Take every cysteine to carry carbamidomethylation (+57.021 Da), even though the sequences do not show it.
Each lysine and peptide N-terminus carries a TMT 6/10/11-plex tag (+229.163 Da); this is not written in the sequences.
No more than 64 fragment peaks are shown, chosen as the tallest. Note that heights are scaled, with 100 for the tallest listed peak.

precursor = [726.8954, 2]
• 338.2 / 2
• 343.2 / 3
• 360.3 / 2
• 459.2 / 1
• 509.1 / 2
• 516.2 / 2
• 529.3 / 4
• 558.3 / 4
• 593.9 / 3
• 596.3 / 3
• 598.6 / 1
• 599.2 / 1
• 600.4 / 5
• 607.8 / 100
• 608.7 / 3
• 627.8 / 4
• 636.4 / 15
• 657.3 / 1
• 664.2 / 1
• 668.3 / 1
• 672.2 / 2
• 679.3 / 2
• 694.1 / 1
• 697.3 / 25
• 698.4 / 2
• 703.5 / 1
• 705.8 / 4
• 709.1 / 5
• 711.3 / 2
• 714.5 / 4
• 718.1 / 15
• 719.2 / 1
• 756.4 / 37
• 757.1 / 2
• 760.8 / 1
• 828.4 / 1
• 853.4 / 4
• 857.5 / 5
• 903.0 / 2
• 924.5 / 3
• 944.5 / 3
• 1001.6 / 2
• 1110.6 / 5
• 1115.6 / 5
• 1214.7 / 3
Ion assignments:
mz,ion
338.2,y3
343.2,b1
529.3,b3
596.3,y6
600.4,b4
679.3,y7-18
697.3,y7
698.4,y7 M+1
718.1,p-18^2
756.4,b6
853.4,y9
857.5,b7
924.5,y10
944.5,b8
1001.6,b9
1110.6,y12
1115.6,b10
1214.7,b11
Proposed sequence: ISVAGVTSGNVGY (confidence 0.99)
Explained intensity: 43% | Backbone bonds with an ion: 9 of 12 | Protein match: Aspartate aminotransferase, mitochondrial (Got2, P00507) | Location: 408-420 | Taxon: Rattus norvegicus | Observed mass: 1451.776 Da | Specificity: one end was not made by the enzyme

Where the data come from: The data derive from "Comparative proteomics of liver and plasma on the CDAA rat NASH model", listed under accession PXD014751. This one is from Rattus norvegicus. Rats were fed a choline-deficient L-amino acid-defined (CDAA) diet with cholesterol to induce NASH or a choline-supplemented (CSAA) control diet, and liver and plasma were profiled by TMT proteomics at 12 weeks to find fibrosis-predictive plasma biomarkers. Healthy and diseased animals were distributed equally across TMT plexes, and the results were integrated with liver RNA-Seq and histology. Recorded for this sample: strain: Han Wistar (RjHan:WI); time: 12 weeks on diet; diet: CDAA and CSAA animals mixed in one TMT plex. Digestion protease: trypsin. Fragment spectra were generated by CID and measured on Orbitrap Fusion Lumos. Expect fragment mass errors of up to 0.5 m/z.